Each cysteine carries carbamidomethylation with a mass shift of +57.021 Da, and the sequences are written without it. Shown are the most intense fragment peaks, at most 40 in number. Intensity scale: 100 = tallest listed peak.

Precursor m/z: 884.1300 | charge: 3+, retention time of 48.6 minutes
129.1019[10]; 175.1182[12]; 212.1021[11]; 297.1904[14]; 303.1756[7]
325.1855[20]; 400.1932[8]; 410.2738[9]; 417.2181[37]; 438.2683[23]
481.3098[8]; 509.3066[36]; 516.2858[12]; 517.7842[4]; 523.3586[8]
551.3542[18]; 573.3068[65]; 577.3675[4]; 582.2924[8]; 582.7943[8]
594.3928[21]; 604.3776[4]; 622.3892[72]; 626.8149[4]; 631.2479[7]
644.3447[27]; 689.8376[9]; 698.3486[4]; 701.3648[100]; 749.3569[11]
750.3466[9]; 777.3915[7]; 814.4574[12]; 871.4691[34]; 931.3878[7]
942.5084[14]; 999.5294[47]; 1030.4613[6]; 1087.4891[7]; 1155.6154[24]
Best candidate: LPGGLLAPGGNSM[Oxidation]ASGVGVGAGLGAGVNQR
Confidence: strong
Other candidates: none
Modifications: oxidation on M13
Monoisotopic mass: 2649.3657 Da
Error: +0.9 ppm
Share of listed intensity explained: 83%
Cleavages seen: 15 of 29
From protein: Transcription factor SOX-2 (SOX2, P48431)
Protein positions: 127-156
Species: Homo sapiens
Measured neutral mass: 2649.368 Da
Stretches of unproven order: L1-G4, P8-V17, G18-V19, G22-L23
Fragment assignments:
y1	175.1182
internal PGG	212.1021
a4	297.1904
y2	303.1756
b4	325.1855
y3-NH3	400.1932
a5	410.2738
y3	417.2181
b5	438.2683
internal PGGLLA	509.3066
y4	516.2858
a6	523.3586
b6	551.3542
y5	573.3068
a7	594.3928
b7-H2O	604.3776
b7	622.3892
y6	644.3447
y7	701.3648
y9	871.4691
y10	942.5084
y11	999.5294
y13	1155.6154

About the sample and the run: The sample is from Homo sapiens. Fragmentation was carried out by HCD.